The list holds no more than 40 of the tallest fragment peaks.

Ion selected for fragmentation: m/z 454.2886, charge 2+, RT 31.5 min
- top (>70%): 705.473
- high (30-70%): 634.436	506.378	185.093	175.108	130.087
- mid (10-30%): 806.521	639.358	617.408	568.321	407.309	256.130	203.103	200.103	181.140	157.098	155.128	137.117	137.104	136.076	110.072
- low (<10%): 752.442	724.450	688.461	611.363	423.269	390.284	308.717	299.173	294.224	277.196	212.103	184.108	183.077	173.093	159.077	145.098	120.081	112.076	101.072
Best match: TTAQVLIR[Label:13C(6)]
Certainty: 0.99
Alternative assignments: none
Modified residues: a heavy SILAC label on R8
Elemental formula: C33[13C]6H72N12O12
Monoisotopic mass: 906.5594 Da
Mass error: +3.6 ppm
Cleavages seen: 7 of 7
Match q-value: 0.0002
Annotated peaks: 181.140 [y1] | 294.224 [y2] | 407.309 [y3] | 506.378 [y4] | 634.436 [y5] | 705.473 [y6] | 806.521 [y7] | 203.103 [b2] | 277.196 [y2-NH3] | 390.284 [y3-NH3] | 617.408 [y5-NH3] | 185.093 [b2-H2O] | 256.130 [b3-H2O] | 175.108 [a2] | 145.098 [TA-CO internal] | 173.093 [TA internal] | 200.103 [AQ internal] | 299.173 [AQV internal] | 101.072 [imm Q]

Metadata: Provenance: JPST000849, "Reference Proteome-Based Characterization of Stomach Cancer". Sampled organism(s): Homo sapiens. The sample: strain: SNU-16; material: cells; health: stomach cancer; fraction: fraction 6. The digesting enzyme was trypsin. Instrument = Q Exactive; fragmentation = HCD.